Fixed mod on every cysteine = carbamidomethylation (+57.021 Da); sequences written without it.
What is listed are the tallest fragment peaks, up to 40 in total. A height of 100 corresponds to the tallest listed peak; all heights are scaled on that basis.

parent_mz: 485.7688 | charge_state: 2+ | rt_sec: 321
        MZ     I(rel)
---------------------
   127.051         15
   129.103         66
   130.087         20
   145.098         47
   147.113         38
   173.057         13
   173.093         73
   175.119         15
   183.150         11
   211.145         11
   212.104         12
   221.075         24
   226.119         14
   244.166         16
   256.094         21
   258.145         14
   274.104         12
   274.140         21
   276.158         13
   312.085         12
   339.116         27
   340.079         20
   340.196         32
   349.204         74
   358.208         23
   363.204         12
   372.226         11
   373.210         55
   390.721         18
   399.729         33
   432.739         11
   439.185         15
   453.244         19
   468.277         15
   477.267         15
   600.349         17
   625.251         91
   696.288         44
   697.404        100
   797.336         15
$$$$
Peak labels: y1+ at 147.11, y3+ at 358.21, y6+ at 600.35, y7+ at 697.40, y7++ at 349.20, y8++ at 399.73, b2+ at 173.09, b3+ at 274.14, y1-H2O+ at 129.10, y1-NH3+ at 130.09, y3-H2O+ at 340.20, y8-H2O++ at 390.72, a2+ at 145.10, int PN at 212.10
Peptide candidates: {"TATPGGKPNK": 0.99}
Modified residues: none
Monoisotopic mass: 969.5243 Da
Error: -1.3 ppm
Intensity explained: 51%
Taxon: Danio rerio
Precursor neutral mass: 969.523 Da

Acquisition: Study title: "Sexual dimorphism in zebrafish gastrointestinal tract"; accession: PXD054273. The material is from Danio rerio. Sample details: material: gastrointestinal tract. Protein cleavage by trypsin. The spectra come from Q Exactive HF, and fragmentation was by HCD.